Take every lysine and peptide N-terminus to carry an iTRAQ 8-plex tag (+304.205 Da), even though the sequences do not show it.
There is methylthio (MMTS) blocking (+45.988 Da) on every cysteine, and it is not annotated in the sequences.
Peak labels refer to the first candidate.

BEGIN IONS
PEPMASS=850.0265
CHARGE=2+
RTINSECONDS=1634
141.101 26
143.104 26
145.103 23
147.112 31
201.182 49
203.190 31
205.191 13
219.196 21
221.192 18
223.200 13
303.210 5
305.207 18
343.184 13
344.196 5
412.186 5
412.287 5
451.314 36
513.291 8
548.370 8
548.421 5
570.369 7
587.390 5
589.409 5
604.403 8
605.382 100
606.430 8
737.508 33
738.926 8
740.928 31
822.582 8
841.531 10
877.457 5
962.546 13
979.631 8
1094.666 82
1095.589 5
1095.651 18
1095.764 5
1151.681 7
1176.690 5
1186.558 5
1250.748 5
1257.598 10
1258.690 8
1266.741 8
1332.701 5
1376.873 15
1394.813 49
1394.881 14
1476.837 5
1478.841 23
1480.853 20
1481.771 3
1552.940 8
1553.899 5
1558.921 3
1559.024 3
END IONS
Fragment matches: 451.314 y1 | 548.370 y2 | 605.382 y3 | 737.508 b1 | 822.582 a2 | 841.531 p-NH3++ | 962.546 y6 | 979.631 b3 | 1094.666 b4 | 1151.681 b5
Plausible peptides:
* KLEDGPK [confident]
Modifications: only the fixed ones; Calculated mass: 1698.0444 Da; Error: -3.5 ppm; Backbone bonds with an ion: 5 of 6; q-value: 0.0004; Order taken from the database: L2-E3

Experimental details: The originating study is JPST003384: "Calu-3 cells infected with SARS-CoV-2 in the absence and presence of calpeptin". In terms of species, the sample is from Homo sapiens. Experimental condition: strain: Calu-3; material: cells. Protease used: trypsin. Mass spectrometer used: TripleTOF 5600.